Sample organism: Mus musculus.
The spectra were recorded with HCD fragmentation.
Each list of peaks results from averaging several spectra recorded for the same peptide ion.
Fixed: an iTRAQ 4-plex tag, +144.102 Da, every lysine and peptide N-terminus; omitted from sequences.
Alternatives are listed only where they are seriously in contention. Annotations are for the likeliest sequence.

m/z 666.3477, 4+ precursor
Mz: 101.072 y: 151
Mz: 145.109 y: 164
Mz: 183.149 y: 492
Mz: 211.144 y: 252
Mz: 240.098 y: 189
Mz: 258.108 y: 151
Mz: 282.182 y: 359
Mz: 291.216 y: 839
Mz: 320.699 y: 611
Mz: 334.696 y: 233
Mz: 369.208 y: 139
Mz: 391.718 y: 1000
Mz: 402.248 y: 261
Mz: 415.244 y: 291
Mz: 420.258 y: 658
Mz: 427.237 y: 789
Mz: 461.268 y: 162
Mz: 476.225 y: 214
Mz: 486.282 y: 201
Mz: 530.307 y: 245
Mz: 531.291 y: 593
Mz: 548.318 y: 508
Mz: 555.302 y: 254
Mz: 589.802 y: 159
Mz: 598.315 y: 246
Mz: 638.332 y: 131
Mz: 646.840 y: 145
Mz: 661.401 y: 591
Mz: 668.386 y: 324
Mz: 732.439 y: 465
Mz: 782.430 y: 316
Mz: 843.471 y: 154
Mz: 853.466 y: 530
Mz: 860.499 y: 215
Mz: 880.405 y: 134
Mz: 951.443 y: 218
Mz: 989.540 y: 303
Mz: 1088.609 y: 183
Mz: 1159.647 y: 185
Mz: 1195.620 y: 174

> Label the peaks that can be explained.
mz,ion
291.216,y1 +K
420.258,y2 +E
548.318,y3 +Q
661.401,y4 +L
732.439,y5 +A
860.499,y6 +Q
989.540,y7 +E
1088.609,y8 +V
1159.647,y9 +A
415.244,b3 +AAQ
486.282,b4 +A
880.405,b7 +S(+79.97)LN
951.443,b8 +A
402.248,y2-H2O
530.307,y3-H2O
531.291,y3-NH3
843.471,y6-NH3
555.302,b5-H3PO4
668.386,b6-H3PO4
782.430,b7-H3PO4
853.466,b8-H3PO4
1195.620,b11-H3PO4
183.149,int PI-CO
211.144,int PI
240.098,int EQ-H2O
258.108,int EQ
282.182,int PIA
101.072,imm. Q
145.109,tag ion

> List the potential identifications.
AAQAS(+79.97)LNALNDPIAVEQALQEK
Certainty: 99%

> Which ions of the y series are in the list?
y1, y2, y3, y4, y5, y6, y7, y8 and y9.